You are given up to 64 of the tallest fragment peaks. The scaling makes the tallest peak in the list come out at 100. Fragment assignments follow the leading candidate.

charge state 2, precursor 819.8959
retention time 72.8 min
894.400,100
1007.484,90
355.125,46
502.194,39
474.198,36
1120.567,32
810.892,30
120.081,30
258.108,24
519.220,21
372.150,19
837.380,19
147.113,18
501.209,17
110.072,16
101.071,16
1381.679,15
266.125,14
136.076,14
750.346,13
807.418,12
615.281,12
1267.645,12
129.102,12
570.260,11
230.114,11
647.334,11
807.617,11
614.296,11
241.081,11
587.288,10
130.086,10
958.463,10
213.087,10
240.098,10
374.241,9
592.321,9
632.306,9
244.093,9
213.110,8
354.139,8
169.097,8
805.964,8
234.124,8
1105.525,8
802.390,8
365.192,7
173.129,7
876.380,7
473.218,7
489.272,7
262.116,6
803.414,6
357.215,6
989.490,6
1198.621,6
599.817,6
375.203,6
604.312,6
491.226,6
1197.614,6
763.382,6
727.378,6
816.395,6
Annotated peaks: 147.113 (y1 +K), 374.241 (y3 +QV), 489.272 (y4 +D), 647.334 (y6 +GT), 750.346 (y7 +C), 837.380 (y8 +S), 894.400 (y9 +G), 1007.484 (y10 +L), 1120.567 (y11 +I), 1267.645 (y12 +F), 1381.679 (y13 +N), 258.108 (b2 +QE), 372.150 (b3 +N), 519.220 (b4 +F), 632.306 (b5 +I), 129.102 (y1-H2O), 130.086 (y1-NH3), 357.215 (y3-NH3), 240.098 (b2-H2O), 241.081 (b2-NH3), 354.139 (b3-H2O), 355.125 (b3-NH3), 501.209 (b4-H2O), 502.194 (b4-NH3), 614.296 (b5-H2O), 615.281 (b5-NH3), 727.378 (b6-H2O), 101.071 (a1), 230.114 (a2), 491.226 (a4), 604.312 (a5), 810.892 (p-H2O^2), 244.093 (internal-EN), 375.203 (internal-NFI), 120.081 (immonium F)
Best hit: QENFILGSCGTDQVK, probability 0.99
Elemental formula: C69H111N19O25S
Monoisotopic mass: 1637.7719 Da
Mass error: +3.2 ppm
Explained intensity: 72%
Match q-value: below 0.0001
Source protein: Protein rogdi homolog (Rogdi, Q3TDK6)
Residues: 58-72
Taxon: Mus musculus

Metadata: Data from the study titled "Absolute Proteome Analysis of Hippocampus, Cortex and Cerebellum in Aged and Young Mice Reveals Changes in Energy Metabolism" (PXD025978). Organism(s): Mus musculus. Conditions of this sample: strain: C57BL/10J; extract: SDS lysate, MED FASP LysC and trypsin digest. Protein cleavage by trypsin. The fragmentation method was HCD, and the measurements were made on Q Exactive HF.